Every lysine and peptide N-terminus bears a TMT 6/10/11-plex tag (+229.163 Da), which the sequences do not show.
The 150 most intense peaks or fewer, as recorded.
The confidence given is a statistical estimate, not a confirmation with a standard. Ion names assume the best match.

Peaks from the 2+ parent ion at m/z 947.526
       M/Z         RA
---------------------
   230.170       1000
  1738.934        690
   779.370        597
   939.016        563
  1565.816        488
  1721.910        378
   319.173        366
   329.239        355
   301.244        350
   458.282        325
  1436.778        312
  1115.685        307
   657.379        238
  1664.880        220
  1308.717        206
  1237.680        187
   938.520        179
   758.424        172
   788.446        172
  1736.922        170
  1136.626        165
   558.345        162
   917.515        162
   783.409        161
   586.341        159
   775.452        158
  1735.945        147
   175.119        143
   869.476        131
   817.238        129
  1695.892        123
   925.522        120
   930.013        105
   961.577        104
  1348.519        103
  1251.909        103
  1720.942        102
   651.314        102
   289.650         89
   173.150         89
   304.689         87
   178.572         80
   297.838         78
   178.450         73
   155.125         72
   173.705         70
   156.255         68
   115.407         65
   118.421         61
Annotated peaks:
* 175.119 = y(1) +R
* 319.173 = y(3) +SG
* 779.370 = y(7)
* 1136.626 = y(8) +K
* 1237.680 = y(9) +T
* 1308.717 = y(10) +A
* 1436.778 = y(11) +Q
* 1565.816 = y(12) +E
* 783.409 = y(12)++
* 329.239 = b(1) +V
* 458.282 = b(2) +E
* 586.341 = b(3) +Q
* 657.379 = b(4) +A
* 758.424 = b(5) +T
* 1115.685 = b(6) +K
* 558.345 = b(6)++
* 788.446 = b(10)++
* 301.244 = a(1)
* 938.520 = prec-H2O++
* 939.016 = prec-NH3++
* 230.170 = whole tag
Candidate peptides:
1. VEQATKPSFESGR (0.99)
Mods: only the fixed ones; Calculated monoisotopic mass: 1893.0362 Da; Explained intensity: 63%; Backbone bonds with an ion: 8 of 12; Order not shown by the fragments: P7-E10, S11-G12

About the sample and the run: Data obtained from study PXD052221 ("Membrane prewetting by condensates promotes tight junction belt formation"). Organism: Canis lupus familiaris. The sample: strain: MDCK-II. Protein digestion was performed with trypsin. The peptides were measured on Orbitrap Fusion Lumos.